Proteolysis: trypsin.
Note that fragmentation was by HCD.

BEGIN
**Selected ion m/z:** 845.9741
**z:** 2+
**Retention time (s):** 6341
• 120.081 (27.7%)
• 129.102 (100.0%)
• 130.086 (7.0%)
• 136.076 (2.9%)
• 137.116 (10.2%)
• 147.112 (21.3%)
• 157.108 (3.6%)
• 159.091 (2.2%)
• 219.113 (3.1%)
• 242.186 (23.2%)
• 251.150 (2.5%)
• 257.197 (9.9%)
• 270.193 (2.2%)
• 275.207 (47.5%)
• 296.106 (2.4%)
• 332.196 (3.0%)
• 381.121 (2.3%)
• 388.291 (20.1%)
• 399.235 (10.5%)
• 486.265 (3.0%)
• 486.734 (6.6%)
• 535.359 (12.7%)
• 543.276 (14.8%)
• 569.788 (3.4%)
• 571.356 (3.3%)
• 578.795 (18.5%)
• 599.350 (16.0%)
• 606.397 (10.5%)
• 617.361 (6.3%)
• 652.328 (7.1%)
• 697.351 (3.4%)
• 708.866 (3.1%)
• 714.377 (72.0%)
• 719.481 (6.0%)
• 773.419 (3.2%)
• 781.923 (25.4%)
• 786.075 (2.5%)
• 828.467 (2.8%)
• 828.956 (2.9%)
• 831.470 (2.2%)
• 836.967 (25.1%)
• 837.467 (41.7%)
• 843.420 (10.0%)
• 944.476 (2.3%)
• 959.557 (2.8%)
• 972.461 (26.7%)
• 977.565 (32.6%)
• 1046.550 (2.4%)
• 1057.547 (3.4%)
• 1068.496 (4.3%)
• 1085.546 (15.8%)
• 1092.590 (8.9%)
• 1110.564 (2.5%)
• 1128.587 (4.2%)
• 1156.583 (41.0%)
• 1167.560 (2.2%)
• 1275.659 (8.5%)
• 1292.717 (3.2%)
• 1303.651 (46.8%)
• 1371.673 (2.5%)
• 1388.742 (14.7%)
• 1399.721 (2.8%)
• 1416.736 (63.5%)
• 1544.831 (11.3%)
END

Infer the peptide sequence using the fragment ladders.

Given a precursor m/z of 845.9741 and a charge of 2+, the neutral mass equals 1689.934 Da.

y ions: C-terminus first, starting mass water plus a proton (19.018):
y1 147.112: +128.094 = K
y2 275.207: +128.095 = K
y3 388.291: +113.084 = L/I
y4 535.359: +147.068 = F
y5 606.397: +71.038 = A
y6 719.481: +113.084 = L/I
y8 977.565: +258.084 = a gap consistent with E + E
y9 1092.590: +115.025 = a gap consistent with D
y11 1292.717: +200.127 = a gap (could be L/I + S, or T + V, in either order)
What is left from the last y ion to MH+: 398.22 = a gap that this step does not resolve

b ions, from the N-terminus, starting at a proton (1.007):
b2 270.193: +269.186 = a gap (could be L/I + R, in either order)
b3 399.235: +129.042 = E
b4 486.265: +87.030 = S
b5 599.350: +113.085 = L/I
b6 714.377: +115.027 = a gap consistent with D
b7 843.420: +129.043 = E
b8 972.461: +129.041 = E
b9 1085.546: +113.085 = L/I
b10 1156.583: +71.037 = A
b11 1303.651: +147.068 = F
b12 1416.736: +113.085 = L/I
b13 1544.831: +128.095 = K
Last b -> MH+ - H2O (whole peptide): 128.10 = K

Together the steps give (269.186 Da)ESL(115.027 Da)EELAFLKK, with each open stretch written as its mass. L = Leu or Ile.

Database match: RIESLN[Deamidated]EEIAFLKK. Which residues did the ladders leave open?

269.186 = RI (calculated 269.185)
115.027 = N[Deamidated] (calculated 115.027)
Calculated mass 1689.930 Da; observed 1689.934 Da.

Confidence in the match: confident, 99%
Assigned peaks: 147.11 y1; 275.21 y2; 388.29 y3; 535.36 y4; 606.40 y5; 719.48 y6; 977.57 y8; 1092.59 y9; 1292.72 y11; 270.19 b2; 399.24 b3; 486.27 b4; 599.35 b5; 714.38 b6; 843.42 b7; 972.46 b8; 486.73 b8++; 1085.55 b9; 543.28 b9++; 1156.58 b10; 578.80 b10++; 1303.65 b11; 652.33 b11++; 1416.74 b12; 708.87 b12++; 1544.83 b13; 129.10 y1-H2O; 130.09 y1-NH3; 257.20 y2-H2O; 959.56 y8-H2O; 697.35 b6-NH3; 569.79 b10-H2O++; 1399.72 b12-NH3; 571.36 a5; 1057.55 a9; 1128.59 a10; 1275.66 a11; 1388.74 a12; 836.97 precursor-H2O++; 219.11 int AF; 242.19 int LK; 332.20 int IAF; 120.08 immonium F; 837.47 precursor-H2O++ 13C